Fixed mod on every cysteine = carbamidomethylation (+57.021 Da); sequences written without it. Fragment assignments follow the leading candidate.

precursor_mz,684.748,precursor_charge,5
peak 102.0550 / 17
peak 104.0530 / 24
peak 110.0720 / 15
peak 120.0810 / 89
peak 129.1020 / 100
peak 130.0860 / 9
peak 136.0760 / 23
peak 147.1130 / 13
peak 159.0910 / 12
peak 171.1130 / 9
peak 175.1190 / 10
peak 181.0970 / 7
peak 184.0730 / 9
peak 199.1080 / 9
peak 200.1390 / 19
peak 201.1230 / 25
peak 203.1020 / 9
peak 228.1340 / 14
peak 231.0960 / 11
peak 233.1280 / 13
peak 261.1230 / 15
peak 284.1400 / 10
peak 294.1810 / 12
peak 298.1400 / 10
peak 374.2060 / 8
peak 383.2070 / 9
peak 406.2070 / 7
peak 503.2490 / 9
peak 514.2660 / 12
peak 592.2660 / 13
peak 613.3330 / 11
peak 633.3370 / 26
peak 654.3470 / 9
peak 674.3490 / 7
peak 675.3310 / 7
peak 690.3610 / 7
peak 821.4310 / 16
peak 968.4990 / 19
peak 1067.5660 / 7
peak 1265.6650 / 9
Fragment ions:
147.1130: y1
294.1810: y2
514.2660: y4
613.3330: y5
821.4310: y7
968.4990: y8
1067.5660: y9
1265.6650: y11
633.3370: y11 2+
690.3610: y12 2+
654.3470: b6
129.1020: y1-H2O
130.0860: y1-NH3
201.1230: a2
171.1130: int. AV
181.0970: int. PT-H2O
199.1080: int. PT
203.1020: int. TE-CO
228.1340: int. AVG
231.0960: int. TE
233.1280: int. PY-CO
261.1230: int. PY
298.1400: int. PEA
374.2060: int. PYL
503.2490: int. PYLE
674.3490: int. PEAFTK
102.0550: imm(E)
104.0530: imm(M)
110.0720: imm(H)
120.0810: imm(F)
136.0760: imm(Y)
Rank 1: DIKPEAFTKPYLEFMTENPTVFHAVGYFK (highly likely, 90%)
Formula: C163H235N35O44S | Explained intensity: 86% | Species: Neurospora crassa | Order taken from the database: D1-A6, F7-E17, P19-T20, H23-A24, G26-Y27

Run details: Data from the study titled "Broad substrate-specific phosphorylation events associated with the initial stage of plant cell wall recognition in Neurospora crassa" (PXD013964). This sample is of Neurospora crassa origin. Experimental condition: strain: FGSC 2489; genotype: wild type; medium: Vogel's salts, pre-grown on 2% sucrose; treatment: glucomannodextrins; dose: 2 mM; time: 2 minute. Proteins were proteolysed with trypsin. Spectrometer: Q Exactive.